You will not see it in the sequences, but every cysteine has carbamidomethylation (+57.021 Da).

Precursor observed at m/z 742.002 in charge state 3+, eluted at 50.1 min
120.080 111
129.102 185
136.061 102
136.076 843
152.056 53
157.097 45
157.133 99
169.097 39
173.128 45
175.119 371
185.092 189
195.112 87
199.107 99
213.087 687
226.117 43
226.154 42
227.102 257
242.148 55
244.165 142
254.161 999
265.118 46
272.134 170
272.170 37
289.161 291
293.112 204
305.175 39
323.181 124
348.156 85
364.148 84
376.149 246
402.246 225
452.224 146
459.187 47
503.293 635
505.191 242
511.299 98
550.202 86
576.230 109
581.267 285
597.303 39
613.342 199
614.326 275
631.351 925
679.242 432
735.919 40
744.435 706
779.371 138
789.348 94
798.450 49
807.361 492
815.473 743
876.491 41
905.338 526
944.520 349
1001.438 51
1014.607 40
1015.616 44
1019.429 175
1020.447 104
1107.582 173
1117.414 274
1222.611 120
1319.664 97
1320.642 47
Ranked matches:
1. RPS[Phospho]EEPEPDYEAIQTLNR 99%
Molecular formula: C91H143N26O37P
Bond coverage: 14 of 17
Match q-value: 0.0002
Protein match: Phosphoprotein associated with glycosphingolipid-enriched microdomains 1 (Pag1, Q3U1F9)
Protein's organism: Mus musculus
Measured neutral mass: 2222.984 Da
Interpreted peaks:
136.08 imm. Y
175.12 y(1)
185.09 internal PD-CO
199.11 internal EP-CO
213.09 internal PD
227.10 internal EP
242.15 internal IQ
254.16 b(2)
265.12 internal YE-CO
272.13 y(2)-NH3
289.16 y(2)
293.11 internal YE
323.18 b(3)-H3PO4
364.15 internal YEA
376.15 internal PDY
402.25 y(3)
452.22 b(4)-H3PO4
503.29 y(4)
505.19 internal EPDY
550.20 b(4)
576.23 internal PDYEA
581.27 b(5)-H3PO4
613.34 y(5)-H2O
614.33 y(5)-NH3
631.35 y(5)
679.24 b(5)
744.44 y(6)
798.45 y(7)-NH3
807.36 b(7)-H3PO4
815.47 y(7)
905.34 b(7)
944.52 y(8)
1107.58 y(9)
1117.41 b(9)
1222.61 y(10)
1319.66 y(11)

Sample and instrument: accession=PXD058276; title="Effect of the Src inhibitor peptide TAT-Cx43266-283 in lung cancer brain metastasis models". The sample derives from Mus musculus. Lysis in 8 M urea/HEPES with phosphatase inhibitors, reduction with DTT, alkylation with iodoacetamide, immobilized trypsin digestion, AssayMAP Bravo desalting and TiO2 phosphopeptide enrichment; LC-MS/MS on a Q Exactive. Sample details: extract: phosphopeptides (titanium dioxide enrichment). Cleavage enzyme: trypsin. MS instrument: Q Exactive.